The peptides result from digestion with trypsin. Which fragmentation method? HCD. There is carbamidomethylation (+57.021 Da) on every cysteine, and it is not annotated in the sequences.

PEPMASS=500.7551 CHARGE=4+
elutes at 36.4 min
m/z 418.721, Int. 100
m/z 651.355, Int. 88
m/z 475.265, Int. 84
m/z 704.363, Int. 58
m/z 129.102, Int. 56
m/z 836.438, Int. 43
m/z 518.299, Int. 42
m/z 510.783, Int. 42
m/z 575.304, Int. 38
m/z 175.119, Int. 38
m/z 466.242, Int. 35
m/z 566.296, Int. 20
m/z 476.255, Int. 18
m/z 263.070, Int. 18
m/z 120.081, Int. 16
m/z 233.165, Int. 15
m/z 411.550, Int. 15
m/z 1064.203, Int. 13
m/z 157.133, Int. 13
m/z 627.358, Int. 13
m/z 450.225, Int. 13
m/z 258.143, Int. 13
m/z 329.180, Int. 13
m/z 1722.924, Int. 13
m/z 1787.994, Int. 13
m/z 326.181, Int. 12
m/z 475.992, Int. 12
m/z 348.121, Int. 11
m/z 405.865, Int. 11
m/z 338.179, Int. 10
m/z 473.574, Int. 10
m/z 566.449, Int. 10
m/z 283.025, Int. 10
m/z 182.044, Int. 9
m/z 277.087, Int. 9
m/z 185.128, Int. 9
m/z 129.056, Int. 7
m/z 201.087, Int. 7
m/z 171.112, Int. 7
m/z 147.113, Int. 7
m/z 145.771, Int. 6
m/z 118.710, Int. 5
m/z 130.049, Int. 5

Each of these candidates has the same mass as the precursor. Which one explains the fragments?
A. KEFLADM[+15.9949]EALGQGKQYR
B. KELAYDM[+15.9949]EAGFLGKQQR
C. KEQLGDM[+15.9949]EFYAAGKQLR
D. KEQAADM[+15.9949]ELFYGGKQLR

A

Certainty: near certain, 99%
Annotation:
imm(F)	120.081
internal LA-CO	157.133
internal LG	171.112
y1	175.119
internal LA	185.128
internal EA	201.087
b2	258.143
internal DM[+15.9949]	263.070
internal M[+15.9949]E	277.087
y5++	326.181
y2	338.179
internal M[+15.9949]EA	348.121
y7++	418.721
y3	466.242
y8++	475.265
y9++	510.783
b4	518.299
y10-H2O++	566.296
y10++	575.304
y5	651.355
b6	704.363
y7	836.438